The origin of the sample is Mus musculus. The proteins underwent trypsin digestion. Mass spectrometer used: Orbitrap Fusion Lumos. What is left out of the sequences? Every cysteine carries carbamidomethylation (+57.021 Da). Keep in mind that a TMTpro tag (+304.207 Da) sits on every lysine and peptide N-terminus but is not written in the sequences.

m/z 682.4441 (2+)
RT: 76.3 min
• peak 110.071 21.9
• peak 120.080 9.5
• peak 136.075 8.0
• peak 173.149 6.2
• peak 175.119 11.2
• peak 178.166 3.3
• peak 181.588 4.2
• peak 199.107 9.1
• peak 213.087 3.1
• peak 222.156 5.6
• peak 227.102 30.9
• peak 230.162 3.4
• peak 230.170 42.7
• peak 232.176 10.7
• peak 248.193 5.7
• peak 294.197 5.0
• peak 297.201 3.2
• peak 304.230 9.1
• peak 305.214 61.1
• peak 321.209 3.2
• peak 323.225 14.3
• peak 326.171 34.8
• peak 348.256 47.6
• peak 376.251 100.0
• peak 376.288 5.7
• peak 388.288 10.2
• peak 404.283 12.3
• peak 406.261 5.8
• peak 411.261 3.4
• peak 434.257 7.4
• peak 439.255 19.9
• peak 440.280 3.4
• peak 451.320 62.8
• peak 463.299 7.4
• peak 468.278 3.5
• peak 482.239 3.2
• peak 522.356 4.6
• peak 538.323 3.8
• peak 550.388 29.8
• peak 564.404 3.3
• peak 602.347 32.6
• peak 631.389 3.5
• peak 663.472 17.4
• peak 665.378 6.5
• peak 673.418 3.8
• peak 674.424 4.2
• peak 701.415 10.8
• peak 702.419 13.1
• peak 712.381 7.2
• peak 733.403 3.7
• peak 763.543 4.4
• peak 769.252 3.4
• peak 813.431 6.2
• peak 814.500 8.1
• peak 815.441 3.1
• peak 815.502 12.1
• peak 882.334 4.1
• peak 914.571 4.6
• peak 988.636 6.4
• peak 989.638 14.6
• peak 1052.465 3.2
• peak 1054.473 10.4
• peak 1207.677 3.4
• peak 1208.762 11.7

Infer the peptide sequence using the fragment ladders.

The precursor at m/z 682.4441, charge 2+, has a neutral mass of 1362.874 Da.

y ions, from the C-terminus, starting at water plus a proton (19.018):
y1 451.320: +432.302 = K(+304.21)
y2 550.388: +99.068 = V
y3 663.472: +113.084 = L/I
y? 988.636: +325.164 = a gap, not read here
What is left from the last y ion to MH+: 375.24 = A with the terminal +304.21

In the b series, reading runs from the N-terminus and begins at a proton (1.007):
b1 376.251: +375.244 = A with the terminal +304.21
b3 602.347: +226.096 = maybe E + P; order not shown
b4 701.415: +99.068 = V
b5 814.500: +113.085 = L/I
MH+ less water exceeds the last b ion by 531.37, corresponding to maybe K(+304.21) + V; order not shown

Partial sequence: A[gap 226.096]VLVK. L = Leu or Ile.

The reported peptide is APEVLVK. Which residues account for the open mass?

PE accounts for the 226.096 gap (calc. 226.095).
Peptide mass: 1362.873 Da (calculated).

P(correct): 90%
Fragment assignments: 376.251: b1+; 451.320: y1+; 305.214: cleaved tag; 348.256: a1+; 326.171: internal PEV; 602.347: b3+; 550.388: y2+; 439.255: internal PEVL; 663.472: y3+; 701.415: b4+; 814.500: b5+; 988.636: y6+; 538.323: internal PEVLV; 673.418: a4+